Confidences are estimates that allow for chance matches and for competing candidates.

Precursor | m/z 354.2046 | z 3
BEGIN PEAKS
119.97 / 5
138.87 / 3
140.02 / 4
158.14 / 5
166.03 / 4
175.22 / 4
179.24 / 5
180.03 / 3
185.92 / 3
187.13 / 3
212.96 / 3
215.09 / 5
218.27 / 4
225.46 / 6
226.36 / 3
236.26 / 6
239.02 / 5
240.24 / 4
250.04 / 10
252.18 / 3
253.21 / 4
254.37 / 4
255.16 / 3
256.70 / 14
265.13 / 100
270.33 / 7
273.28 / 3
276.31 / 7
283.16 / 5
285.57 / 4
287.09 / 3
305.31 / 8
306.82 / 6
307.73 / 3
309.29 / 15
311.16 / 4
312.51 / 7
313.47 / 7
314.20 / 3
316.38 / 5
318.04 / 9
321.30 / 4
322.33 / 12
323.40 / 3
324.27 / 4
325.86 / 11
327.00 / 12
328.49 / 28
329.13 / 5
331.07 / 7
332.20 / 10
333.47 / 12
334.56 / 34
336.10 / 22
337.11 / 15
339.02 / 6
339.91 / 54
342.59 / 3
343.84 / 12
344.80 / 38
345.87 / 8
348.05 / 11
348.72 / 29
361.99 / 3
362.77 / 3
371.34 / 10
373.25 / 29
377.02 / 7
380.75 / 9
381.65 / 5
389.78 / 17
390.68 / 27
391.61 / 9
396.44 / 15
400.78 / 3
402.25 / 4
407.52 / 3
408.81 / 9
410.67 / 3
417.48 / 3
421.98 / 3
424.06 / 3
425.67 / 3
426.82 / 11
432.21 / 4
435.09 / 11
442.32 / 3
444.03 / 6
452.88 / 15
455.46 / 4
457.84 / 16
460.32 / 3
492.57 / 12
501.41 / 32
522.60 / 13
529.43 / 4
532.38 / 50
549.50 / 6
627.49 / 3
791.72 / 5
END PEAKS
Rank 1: RIFDRPTR (almost certain, 99%)
Modifications: none; Theoretical neutral mass: 1059.5938 Da; Precursor mass error: -1.7 ppm; Intensity explained: 26%; Bonds covered: 6 of 7; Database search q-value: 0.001; From protein: Arginase (arcA, Q1MB14); Neutral mass: 1059.592 Da; Order taken from the database: F3-D4
Ions assigned:
m/z 175.22: y1
m/z 265.13: y4(2+)
m/z 270.33: b2
m/z 276.31: y2
m/z 344.80: b5(2+)
m/z 373.25: y3
m/z 396.44: y6(2+)
m/z 452.88: y7(2+)
m/z 529.43: y4
m/z 532.38: b4

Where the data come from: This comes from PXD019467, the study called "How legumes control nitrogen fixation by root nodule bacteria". organism=Rhizobium johnstonii 3841. Recorded for this sample: strain: 3841; material: bacterial cells (nodule bacteroids mixed with free-living cells); mix: unlabelled pea nodule bacteroids vs 15N-labelled free-living cells (AMS with succinate). The proteins had been digested by trypsin. MS instrument: LTQ Orbitrap | fragmentation: CID. Expect fragment mass errors of up to 0.5 m/z.